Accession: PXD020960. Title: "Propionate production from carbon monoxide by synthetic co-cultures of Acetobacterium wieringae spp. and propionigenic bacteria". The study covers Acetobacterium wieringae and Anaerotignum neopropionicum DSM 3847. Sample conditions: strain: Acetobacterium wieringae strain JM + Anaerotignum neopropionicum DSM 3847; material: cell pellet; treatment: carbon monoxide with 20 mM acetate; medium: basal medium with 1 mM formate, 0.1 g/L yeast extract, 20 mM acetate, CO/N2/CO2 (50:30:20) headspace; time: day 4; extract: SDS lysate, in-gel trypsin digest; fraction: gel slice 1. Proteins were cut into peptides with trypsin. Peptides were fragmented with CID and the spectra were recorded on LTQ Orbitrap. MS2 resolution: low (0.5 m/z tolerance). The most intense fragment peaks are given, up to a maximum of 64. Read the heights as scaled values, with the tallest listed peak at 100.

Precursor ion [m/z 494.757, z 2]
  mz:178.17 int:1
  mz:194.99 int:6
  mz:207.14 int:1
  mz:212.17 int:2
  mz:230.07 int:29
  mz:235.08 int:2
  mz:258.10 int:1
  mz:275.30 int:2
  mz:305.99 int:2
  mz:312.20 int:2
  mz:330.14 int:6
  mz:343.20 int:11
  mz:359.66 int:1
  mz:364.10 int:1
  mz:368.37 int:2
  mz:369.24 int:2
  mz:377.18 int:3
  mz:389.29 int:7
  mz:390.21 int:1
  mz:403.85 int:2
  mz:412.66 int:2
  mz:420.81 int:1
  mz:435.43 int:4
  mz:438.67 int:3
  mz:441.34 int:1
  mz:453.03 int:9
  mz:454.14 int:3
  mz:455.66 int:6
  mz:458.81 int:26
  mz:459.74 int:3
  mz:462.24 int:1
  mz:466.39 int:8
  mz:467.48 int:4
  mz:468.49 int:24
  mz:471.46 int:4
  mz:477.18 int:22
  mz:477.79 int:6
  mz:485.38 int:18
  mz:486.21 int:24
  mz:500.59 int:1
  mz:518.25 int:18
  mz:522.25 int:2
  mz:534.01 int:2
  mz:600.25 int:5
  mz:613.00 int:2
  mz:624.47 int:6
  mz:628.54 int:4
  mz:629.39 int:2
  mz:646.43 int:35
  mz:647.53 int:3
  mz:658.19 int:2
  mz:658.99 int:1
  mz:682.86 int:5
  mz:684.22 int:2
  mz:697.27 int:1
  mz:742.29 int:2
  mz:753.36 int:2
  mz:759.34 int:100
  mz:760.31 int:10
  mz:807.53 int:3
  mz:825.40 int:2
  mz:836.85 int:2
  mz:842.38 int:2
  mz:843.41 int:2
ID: TQLQENQK (0.99)
Modifications: none; Calculated monoisotopic mass: 987.4985 Da; Share of listed intensity explained: 49%; Bond coverage: 6 of 7; Source protein: Fructose-1,6-bisphosphatase class 3 (fbp, A0ABY6HCZ3); Residues whose order the peaks leave open: T1-Q2
Matched peaks:
* 275.30 = y2 +QK
* 389.29 = y3 +N
* 518.25 = y4 +E
* 646.43 = y5 +Q
* 759.34 = y6 +L
* 230.07 = b2 +TQ
* 343.20 = b3 +L
* 600.25 = b5 +QE
* 842.38 = b7 +NQ
* 212.17 = b2-H2O
* 825.40 = b7-NH3
* 390.21 = y3 13C
* 647.53 = y5 13C
* 760.31 = y6 13C